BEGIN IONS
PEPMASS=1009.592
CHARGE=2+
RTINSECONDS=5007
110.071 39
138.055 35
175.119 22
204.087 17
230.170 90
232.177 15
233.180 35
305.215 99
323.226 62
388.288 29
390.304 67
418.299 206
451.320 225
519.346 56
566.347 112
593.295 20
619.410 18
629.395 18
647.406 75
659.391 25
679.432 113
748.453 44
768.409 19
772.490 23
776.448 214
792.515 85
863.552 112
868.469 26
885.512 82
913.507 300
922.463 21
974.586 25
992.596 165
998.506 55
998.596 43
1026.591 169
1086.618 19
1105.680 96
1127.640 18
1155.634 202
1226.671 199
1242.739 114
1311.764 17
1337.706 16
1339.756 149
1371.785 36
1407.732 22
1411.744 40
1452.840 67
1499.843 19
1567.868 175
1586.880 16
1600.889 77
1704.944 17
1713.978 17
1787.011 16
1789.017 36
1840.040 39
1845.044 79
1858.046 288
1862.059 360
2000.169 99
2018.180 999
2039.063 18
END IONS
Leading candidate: [TMTpro]-LTQEHIEALLDK[TMTpro] - 0.99
PTMs: a TMTpro tag on the N-terminus and a TMTpro tag on K12
Chemical formula: C78[13C]14H154N18[15N]4O27
Observed mass: 2017.169 Da
Order not fixed by the main ion series: none
Assigned peaks: prec (2018.180); b5 (913.507); y1 (451.320); b4 (776.448); b1 (418.299); b7 (1155.634); b8 (1226.671); b11 (1567.868); b6 (1026.591); y6 (992.596); b9 (1339.756); y8 (1242.739); y3 (679.432); y2 (566.347); y5 (863.552); cleaved tag (305.215); y7 (1105.680); y4 (792.515); a5 (885.512); y11 (1600.889); b3 (647.406); a1 (390.304); b10 (1452.840); b2 (519.346); a4 (748.453); a6 (998.596); imm H (110.071); y9 (1371.785); y6-H2O (974.586); y10 (1499.843); a7 (1127.640); a3 (619.410); b3-H2O (629.395); a9 (1311.764)

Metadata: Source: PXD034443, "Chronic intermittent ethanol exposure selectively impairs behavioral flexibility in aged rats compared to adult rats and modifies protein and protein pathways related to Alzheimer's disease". The biological material was derived from Rattus norvegicus. Conditions of this sample: material: hippocampus; time: young adult (8 weeks old at start); tmt mix: ethanol gavage and water gavage rats; fraction: 5. The enzyme used for digestion was trypsin. Instrument used: Q Exactive HF.